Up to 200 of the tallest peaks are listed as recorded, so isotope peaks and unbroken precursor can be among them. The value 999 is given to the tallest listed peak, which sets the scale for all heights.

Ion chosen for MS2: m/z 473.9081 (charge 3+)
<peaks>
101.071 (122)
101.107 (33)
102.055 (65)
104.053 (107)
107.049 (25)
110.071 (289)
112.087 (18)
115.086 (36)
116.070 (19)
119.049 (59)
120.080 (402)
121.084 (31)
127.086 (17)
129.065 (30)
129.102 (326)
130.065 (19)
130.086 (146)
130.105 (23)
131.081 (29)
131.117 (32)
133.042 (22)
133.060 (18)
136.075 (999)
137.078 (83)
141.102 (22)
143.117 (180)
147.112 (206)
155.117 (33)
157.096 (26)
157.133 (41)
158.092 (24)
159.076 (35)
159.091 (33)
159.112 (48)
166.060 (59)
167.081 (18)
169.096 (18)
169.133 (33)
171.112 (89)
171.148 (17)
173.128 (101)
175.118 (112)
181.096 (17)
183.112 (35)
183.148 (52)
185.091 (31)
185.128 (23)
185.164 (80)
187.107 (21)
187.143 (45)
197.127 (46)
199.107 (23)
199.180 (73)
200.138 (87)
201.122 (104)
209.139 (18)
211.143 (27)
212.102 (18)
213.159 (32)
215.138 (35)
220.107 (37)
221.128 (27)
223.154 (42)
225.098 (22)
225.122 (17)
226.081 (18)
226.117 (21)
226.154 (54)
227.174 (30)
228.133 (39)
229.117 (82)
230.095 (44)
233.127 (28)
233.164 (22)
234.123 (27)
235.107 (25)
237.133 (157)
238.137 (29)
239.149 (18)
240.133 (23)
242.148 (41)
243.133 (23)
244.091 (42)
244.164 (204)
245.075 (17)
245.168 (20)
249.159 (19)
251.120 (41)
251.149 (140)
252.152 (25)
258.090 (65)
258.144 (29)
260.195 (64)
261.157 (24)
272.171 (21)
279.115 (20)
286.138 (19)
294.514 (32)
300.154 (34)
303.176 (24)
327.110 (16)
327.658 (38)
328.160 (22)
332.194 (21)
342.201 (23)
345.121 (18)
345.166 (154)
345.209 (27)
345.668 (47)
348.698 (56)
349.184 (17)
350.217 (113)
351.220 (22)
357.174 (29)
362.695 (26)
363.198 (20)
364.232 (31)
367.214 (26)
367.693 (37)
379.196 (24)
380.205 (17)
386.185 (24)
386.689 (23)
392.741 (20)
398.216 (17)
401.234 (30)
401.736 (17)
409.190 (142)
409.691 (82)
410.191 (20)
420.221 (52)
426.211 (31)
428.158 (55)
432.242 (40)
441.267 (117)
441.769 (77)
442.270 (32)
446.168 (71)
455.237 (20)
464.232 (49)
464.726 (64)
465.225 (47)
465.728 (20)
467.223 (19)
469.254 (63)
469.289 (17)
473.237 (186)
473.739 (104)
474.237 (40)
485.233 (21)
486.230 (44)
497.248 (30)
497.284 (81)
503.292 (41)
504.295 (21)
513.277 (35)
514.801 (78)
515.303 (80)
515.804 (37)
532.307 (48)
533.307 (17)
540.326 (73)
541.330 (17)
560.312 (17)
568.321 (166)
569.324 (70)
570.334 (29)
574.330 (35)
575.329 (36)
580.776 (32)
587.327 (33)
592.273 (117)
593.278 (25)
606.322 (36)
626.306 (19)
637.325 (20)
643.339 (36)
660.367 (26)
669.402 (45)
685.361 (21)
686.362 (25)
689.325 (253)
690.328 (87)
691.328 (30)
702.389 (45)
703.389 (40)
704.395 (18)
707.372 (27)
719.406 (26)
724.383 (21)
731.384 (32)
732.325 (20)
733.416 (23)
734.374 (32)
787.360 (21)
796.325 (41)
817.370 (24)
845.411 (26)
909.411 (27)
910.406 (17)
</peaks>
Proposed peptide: VHLFAYPC(+57.02)STPK
Confidence: secure, 99%
Other contenders: none in contention
Modifications: carbamidomethylation on C8; Molecular formula: C66H98N16O17S; Calculated monoisotopic mass: 1418.7017 Da; Explained intensity: 48%; Bond coverage: 10 of 11; Protein: Echinoderm microtubule-associated protein-like 4 (LOC115597163, A0A671XXX1); Location: 836-847; Organism: Sparus aurata; Observed mass: 1418.702 Da; Residues the ladder does not order: V1-H2
Peak identities:
101.107: Imm-K
110.071: Imm-H
120.080: Imm-F
121.084: Imm-F isotope
129.102: y1-H2O
130.086: y1-NH3
130.105: y1-H2O isotope
133.042: Imm-C(cam)
136.075: Imm-Y
137.078: Imm-Y isotope
147.112: y1
171.112: int TP-CO
181.096: int TP-H2O
199.107: int TP
209.139: a2
223.154: int HL-CO
226.154: y2-H2O
230.095: int PC(+57.02)-CO
233.164: int LF-CO
235.107: int AY
237.133: b2
238.137: b2 isotope
244.164: y2
245.168: y2 isotope
251.149: int HL
252.152: int HL isotope
258.090: int PC(+57.02)
261.157: int LF
286.138: int STP
327.110: int PC(+57.02)S-H2O
332.194: int LFA
345.121: int PC(+57.02)S
345.166: y6²⁺
345.209: y3
345.668: y6²⁺ isotope
350.217: b3
351.220: b3 isotope
398.216: int HLF
432.242: y4
446.168: int PC(+57.02)ST
469.254: int HLFA
469.289: a4
497.284: b4
540.326: a5
541.330: a5 isotope
568.321: b5
569.324: b5 isotope
592.273: y5
593.278: y5 isotope
689.325: y6
690.328: y6 isotope
691.328: y6 2nd isotope
703.389: a6
704.395: a6 isotope
731.384: b6

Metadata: Sample origin: Sparus aurata. The sample: material: skin mucus; treatment: hypoxia. The digestion used trypsin. The data come from Q Exactive.